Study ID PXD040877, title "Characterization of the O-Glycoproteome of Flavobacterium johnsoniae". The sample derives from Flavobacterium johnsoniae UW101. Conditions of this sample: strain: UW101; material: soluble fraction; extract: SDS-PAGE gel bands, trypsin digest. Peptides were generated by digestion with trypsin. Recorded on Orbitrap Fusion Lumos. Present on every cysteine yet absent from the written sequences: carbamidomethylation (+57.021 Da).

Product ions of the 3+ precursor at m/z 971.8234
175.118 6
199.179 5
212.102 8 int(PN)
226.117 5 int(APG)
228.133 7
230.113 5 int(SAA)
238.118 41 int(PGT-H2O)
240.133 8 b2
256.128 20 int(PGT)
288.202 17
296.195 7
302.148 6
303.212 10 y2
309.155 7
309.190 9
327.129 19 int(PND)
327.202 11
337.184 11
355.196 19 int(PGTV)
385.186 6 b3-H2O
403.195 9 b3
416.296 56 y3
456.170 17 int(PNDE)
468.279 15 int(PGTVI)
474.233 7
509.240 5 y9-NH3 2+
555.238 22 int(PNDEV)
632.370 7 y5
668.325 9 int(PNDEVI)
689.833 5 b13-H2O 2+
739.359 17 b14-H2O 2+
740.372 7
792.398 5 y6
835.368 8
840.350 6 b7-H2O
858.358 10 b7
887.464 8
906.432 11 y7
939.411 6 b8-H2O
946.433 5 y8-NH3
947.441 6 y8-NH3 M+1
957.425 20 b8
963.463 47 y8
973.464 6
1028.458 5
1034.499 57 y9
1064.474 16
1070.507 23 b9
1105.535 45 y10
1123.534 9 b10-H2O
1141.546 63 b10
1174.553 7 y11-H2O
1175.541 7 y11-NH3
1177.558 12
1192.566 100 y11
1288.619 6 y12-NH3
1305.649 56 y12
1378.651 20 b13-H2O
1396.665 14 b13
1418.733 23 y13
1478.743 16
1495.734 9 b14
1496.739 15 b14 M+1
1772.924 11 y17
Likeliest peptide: [Gln->pyro-Glu]-QKYPNDEVIAPGTVIISAAGNCTDIRK (prob. 0.99)
Formula: C126H205N35O42S
Precursor mass error: -7.5 ppm
Matched intensity: 84%
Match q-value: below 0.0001
Organism: Flavobacterium johnsoniae
Order not shown by the fragments: Q1-K2, P4-E7, P11-T13, T23-D24, R26-K27